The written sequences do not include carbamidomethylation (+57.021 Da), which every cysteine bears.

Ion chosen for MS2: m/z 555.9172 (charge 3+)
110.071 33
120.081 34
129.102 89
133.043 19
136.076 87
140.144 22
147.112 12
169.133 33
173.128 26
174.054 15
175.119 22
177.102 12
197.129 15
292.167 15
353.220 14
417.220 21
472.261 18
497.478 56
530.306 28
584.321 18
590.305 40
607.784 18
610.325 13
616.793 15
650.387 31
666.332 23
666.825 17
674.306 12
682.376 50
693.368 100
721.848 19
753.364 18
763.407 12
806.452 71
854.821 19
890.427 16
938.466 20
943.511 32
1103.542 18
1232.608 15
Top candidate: GGGFEQEAHYPQW(+3.99)R
Chance of being right: 0.40
Other possibilities: none found
Assignments: y1 175.119; y4 590.305; y5 753.364; y6 890.427; y10++ 674.306; immonium H 110.071; immonium F 120.081; immonium Y 136.076

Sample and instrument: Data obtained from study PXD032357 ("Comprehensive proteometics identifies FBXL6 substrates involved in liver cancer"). Sample from Mus musculus. The digesting enzyme was trypsin. Mass spectrometer: Orbitrap Fusion. Fragmentation method: HCD.